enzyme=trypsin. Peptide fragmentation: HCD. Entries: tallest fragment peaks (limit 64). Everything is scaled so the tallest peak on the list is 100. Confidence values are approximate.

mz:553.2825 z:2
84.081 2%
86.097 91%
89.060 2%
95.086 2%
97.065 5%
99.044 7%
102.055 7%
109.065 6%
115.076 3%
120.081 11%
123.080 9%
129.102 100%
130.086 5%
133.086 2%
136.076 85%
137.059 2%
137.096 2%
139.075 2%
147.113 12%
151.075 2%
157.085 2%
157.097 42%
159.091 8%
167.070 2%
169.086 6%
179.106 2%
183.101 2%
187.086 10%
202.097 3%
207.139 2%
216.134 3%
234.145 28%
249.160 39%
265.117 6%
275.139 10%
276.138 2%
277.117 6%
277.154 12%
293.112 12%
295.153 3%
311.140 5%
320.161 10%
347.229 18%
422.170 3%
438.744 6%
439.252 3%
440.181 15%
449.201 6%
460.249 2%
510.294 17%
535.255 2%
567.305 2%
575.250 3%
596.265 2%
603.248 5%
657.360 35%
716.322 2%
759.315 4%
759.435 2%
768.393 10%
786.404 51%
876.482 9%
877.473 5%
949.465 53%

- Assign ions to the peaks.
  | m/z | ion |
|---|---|
| 147.113 | y_1 |
| 234.145 | y_2 |
| 347.229 | y_3 |
| 510.294 | y_4 |
| 657.360 | y_5 |
| 786.404 | y_6 |
| 949.465 | y_7 |
| 157.097 | b_1 |
| 320.161 | b_2 |
| 449.201 | b_3 |
| 130.086 | y_1-NH3 |
| 216.134 | y_2-H2O |
| 768.393 | y_6-H2O |
| 129.102 | a_1 |
| 249.160 | YL-CO internal |
| 265.117 | YE-CO internal |
| 277.117 | EF internal |
| 277.154 | YL internal |
| 293.112 | YE internal |
| 311.140 | FY internal |
| 422.170 | YEF-H2O internal |
| 440.181 | YEF internal |
| 603.248 | YEFY internal |
| 84.081 | immonium K-NH3 |
| 86.097 | immonium L/I |
| 102.055 | immonium E |
| 120.081 | immonium F |
| 136.076 | immonium Y |

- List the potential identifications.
  [Carbamyl]-LYEFYLSK
Estimated probability: 0.99